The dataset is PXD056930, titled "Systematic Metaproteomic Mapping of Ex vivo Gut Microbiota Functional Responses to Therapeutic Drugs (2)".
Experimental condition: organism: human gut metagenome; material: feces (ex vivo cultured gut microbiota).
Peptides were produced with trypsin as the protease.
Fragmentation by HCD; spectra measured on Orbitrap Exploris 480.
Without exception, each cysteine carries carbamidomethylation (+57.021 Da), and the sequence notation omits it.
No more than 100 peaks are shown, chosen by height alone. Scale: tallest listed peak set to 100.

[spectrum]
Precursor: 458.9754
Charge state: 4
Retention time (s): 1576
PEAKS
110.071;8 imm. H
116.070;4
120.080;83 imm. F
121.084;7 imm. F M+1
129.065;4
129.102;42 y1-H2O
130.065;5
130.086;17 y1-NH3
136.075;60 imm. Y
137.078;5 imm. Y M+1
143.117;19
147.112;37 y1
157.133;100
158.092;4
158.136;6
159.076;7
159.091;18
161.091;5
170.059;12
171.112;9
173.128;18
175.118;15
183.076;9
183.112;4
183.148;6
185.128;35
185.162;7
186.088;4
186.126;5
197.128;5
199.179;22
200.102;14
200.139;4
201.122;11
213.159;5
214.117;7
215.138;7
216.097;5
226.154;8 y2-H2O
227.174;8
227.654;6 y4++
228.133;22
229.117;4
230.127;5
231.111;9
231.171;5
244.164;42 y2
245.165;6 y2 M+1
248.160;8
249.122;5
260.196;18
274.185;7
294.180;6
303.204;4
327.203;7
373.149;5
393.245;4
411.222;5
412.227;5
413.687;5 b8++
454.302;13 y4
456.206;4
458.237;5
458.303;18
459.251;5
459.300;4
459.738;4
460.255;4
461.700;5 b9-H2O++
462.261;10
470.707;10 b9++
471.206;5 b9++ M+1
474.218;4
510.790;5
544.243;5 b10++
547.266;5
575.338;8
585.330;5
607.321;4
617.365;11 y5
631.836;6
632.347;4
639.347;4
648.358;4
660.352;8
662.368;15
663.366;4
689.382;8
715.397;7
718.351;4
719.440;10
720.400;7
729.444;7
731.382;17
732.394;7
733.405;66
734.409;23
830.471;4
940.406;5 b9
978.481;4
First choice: TKDHDGATNFEYPLPK (prob. 99%)
Modified residues: none; Precursor mass error: -0.9 ppm; Explained intensity: 32%; Cleavages seen: 7 of 15; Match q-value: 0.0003; Precursor neutral mass: 1831.872 Da; Order taken from the database: T1-T8, P13-L14